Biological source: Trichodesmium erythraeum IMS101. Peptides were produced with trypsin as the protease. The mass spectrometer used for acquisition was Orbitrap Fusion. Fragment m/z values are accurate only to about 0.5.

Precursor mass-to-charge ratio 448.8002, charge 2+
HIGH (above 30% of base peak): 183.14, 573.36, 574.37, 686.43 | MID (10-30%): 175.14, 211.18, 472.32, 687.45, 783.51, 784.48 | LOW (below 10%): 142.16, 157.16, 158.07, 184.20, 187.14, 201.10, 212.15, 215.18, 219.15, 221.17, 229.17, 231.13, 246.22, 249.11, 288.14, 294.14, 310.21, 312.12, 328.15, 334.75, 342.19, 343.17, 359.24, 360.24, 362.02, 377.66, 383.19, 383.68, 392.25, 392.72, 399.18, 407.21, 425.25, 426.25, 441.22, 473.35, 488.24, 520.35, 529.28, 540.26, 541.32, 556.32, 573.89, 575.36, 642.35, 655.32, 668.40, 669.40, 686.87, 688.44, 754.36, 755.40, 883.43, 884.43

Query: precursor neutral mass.
895.586 Da, calculated as (m/z − 1.00728) × 2.

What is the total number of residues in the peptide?
8 residues long.

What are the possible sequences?
#1 LPITIIAR	99%

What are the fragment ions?
175.14 -> y1 | 183.14 -> a2 | 211.18 -> b2 | 229.17 -> y2-NH3 | 246.22 -> y2 | 342.19 -> y3-NH3 | 359.24 -> y3 | 360.24 -> y3 iso1 | 392.25 -> y7^2 | 407.21 -> b4-H2O | 425.25 -> b4 | 472.32 -> y4 | 473.35 -> y4 iso1 | 520.35 -> b5-H2O | 573.36 -> y5 | 668.40 -> y6-H2O | 686.43 -> y6 | 783.51 -> y7 | 784.48 -> y7 iso1

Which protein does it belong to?
Glycosyl transferase, family 2 (Tery_1492, Q115P5), residues 857 to 864.

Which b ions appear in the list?
b2 and b4.